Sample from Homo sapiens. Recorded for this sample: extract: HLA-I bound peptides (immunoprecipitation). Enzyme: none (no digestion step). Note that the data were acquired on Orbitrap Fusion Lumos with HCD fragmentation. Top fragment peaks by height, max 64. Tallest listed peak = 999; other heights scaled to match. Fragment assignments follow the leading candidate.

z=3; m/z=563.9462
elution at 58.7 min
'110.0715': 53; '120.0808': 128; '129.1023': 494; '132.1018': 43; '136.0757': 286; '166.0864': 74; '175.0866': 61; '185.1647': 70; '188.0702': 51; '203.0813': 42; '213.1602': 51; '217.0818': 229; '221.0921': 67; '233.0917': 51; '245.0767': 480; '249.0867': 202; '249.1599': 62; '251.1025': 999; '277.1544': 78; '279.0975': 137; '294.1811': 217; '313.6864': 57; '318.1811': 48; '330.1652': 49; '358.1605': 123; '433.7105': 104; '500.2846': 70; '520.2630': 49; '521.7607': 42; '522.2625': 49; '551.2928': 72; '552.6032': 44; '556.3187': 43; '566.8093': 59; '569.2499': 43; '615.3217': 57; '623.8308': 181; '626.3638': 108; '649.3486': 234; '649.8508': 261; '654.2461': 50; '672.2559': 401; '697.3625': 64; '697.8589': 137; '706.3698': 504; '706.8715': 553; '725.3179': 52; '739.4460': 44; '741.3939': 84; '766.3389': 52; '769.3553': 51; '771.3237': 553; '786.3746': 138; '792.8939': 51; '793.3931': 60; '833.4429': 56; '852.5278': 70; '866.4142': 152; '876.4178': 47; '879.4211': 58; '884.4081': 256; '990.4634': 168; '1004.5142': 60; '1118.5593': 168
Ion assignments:
166.0864,y1
294.1811,y2
626.3638,y5
313.6864,y5++
741.3939,y6
556.3187,y9++
649.3486,y11++
706.3698,y12++
279.0975,b2
277.1544,y2-NH3
697.3625,y12-H2O++
697.8589,y12-NH3++
251.1025,a2
330.1652,internal-TLD
500.2846,internal-ERTL
120.0808,imm(F)
136.0757,imm(Y)
649.8508,y11++ iso1
706.8715,y12++ iso1
What it could be: {"DYNGERTLDGFKKF": "very strong"}
Modified residues: none
Precursor error: +0.6 ppm
Cleavages seen: 7 of 13
Protein's organism: Homo sapiens
Observed mass: 1688.817 Da
Residues whose order the peaks leave open: D1-Y2, G4-E5, R6-L8, G10-K12